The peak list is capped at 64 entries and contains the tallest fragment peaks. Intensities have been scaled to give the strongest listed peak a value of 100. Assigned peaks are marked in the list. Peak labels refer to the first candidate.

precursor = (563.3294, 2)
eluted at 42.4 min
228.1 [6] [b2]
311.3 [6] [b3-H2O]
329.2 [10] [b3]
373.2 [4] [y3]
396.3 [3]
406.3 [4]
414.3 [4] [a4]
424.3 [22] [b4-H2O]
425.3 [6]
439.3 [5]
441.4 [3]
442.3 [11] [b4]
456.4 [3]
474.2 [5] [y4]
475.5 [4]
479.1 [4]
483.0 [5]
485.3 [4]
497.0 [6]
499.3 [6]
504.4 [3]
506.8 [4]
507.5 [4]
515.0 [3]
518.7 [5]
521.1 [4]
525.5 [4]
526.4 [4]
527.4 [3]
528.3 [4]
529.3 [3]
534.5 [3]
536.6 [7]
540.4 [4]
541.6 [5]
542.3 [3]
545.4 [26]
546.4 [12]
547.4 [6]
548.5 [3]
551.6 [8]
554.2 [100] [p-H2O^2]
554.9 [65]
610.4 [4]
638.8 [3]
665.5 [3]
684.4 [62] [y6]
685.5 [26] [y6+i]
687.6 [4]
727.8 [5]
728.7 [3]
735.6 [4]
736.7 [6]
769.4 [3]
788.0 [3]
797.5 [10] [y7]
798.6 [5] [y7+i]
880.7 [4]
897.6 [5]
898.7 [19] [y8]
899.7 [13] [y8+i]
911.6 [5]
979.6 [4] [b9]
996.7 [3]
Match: INTLPITPEK (0.99)
Modifications: none
Theoretical neutral mass: 1124.6441 Da
Error: +0.1 ppm
Intensity explained: 51%
Neutral mass: 1124.644 Da

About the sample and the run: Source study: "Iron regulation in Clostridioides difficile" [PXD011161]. The material is from Clostridioides difficile 050-P50-2011. Recorded for this sample: material: cells (cytoplasmic proteome); genotype: wild type; treatment: low iron; dose: 0.2 µM iron; time: exponential growth phase; medium: Clostridium difficile minimal medium (CDMM). Protein cleavage by trypsin. Instrument and fragmentation method: LTQ Orbitrap Elite, CID. Fragment masses are of low resolution, good to about 0.5 m/z.